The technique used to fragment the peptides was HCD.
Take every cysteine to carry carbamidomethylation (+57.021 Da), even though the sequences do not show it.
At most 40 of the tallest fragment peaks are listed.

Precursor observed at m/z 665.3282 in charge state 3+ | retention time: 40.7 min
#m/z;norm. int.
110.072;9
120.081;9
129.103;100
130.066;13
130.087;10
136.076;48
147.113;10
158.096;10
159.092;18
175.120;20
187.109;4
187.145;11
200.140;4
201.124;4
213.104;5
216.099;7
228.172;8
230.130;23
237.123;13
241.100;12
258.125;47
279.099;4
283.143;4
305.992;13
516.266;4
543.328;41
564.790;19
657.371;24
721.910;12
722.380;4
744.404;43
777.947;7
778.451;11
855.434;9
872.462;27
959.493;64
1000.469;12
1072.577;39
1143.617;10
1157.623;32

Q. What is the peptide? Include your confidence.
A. MDDFRWALSQSNPSALR
Probability: 99%

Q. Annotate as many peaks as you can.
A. 959.493: y9, 744.404: y7, 543.328: y5, 1072.577: y10, 872.462: y8, 657.371: y6, 175.120: y1, 159.092: imm W, 1143.617: y11, 120.081: imm F, 855.434: y8-NH3

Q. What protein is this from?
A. Transitional endoplasmic reticulum ATPase (VCP, P55072), residues 449 to 465.

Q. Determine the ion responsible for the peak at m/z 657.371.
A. The annotation at m/z 657.371 is y6, which stands for the last 6 residues (NPSALR), charge 1+.

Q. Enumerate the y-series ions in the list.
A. y1, y5, y6, y7, y8, y9, y10 and y11.